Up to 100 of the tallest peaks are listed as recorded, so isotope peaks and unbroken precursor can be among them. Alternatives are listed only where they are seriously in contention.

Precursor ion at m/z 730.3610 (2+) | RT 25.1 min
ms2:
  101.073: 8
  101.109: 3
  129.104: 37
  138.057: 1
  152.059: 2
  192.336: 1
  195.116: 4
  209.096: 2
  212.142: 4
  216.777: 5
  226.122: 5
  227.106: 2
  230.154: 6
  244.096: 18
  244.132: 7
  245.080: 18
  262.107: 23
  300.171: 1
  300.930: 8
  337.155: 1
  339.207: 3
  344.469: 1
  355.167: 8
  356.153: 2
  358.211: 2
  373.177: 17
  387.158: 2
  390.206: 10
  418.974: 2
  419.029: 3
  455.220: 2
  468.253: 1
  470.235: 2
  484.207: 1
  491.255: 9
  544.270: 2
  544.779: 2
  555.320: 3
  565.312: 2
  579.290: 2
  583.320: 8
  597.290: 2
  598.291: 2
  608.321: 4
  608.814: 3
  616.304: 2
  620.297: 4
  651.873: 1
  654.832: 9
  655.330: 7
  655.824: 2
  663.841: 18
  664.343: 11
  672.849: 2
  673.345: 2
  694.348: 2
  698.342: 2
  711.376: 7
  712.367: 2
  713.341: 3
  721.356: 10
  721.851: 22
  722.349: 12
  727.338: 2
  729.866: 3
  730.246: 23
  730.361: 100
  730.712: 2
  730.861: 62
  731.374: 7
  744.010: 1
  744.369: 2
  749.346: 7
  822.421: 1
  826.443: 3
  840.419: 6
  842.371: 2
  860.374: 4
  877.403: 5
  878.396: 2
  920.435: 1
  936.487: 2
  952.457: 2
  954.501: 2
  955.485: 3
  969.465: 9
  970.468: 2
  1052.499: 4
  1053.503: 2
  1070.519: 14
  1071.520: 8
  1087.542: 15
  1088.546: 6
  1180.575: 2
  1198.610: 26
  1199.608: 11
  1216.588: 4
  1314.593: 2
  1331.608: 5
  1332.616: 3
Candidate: KDEPIQEETKQD (confident, 99%)
PTMs: none
Explained intensity: 78%
Bonds covered: 11 of 11
Protein: DNA-directed RNA polymerase subunit beta (rpoB, A0A1D2JV75)
Residues: 1175-1186
Species: Brochothrix thermosphacta
Order not shown by the fragments: none
Annotated peaks: Imm-Q at 101.073; a(1) at 101.109; internal TK-18 at 212.142; b(2)-18 at 226.122; b(2)-17 at 227.106; internal TK at 230.154; y(2)-18 at 244.096; b(2) at 244.132; y(2)-17 at 245.080; y(2) at 262.107; internal PIQ at 339.207; b(3)-18 at 355.167; b(3)-17 at 356.153; internal TKQ at 358.211; b(3) at 373.177; internal QEE at 387.158; y(3) at 390.206; internal DEPI at 455.220; internal EPIQ at 468.253; b(4) at 470.235; y(4) at 491.255; y(9)^2 at 544.270; a(5) at 555.320; b(5)-18 at 565.312; b(5) at 583.320; y(5) at 620.297; b(11)-18^2 at 654.832; b(11)-18^2 iso1 at 655.330; b(11)^2 at 663.841; b(11)^2 iso1 at 664.343; b(6)-17 at 694.348; internal PIQEET at 698.342; b(6) at 711.376; parent-18^2 at 721.356; parent-17^2 at 721.851; parent-17^2 iso1 at 722.349; parent^2 at 730.361; parent^2 iso1 at 730.861; y(6) at 749.346; b(7) at 840.419; y(7)-17 at 860.374; y(7) at 877.403; b(8) at 969.465; b(8) iso1 at 970.468; b(9)-18 at 1052.499; b(9)-18 iso1 at 1053.503; b(9) at 1070.519; b(9) iso1 at 1071.520; y(9) at 1087.542; y(9) iso1 at 1088.546; b(10) at 1198.610; b(10) iso1 at 1199.608; y(10) at 1216.588; y(11)-17 at 1314.593; y(11) at 1331.608; y(11) iso1 at 1332.616

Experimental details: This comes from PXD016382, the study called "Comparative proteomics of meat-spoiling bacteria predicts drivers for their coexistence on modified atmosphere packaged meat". Sample conditions: material: bacterial cells; medium: meat simulation medium; time: exponential growth phase. The proteins had been digested by trypsin. Mass spectrometer: Q Exactive HF-X. Fragmentation method: HCD.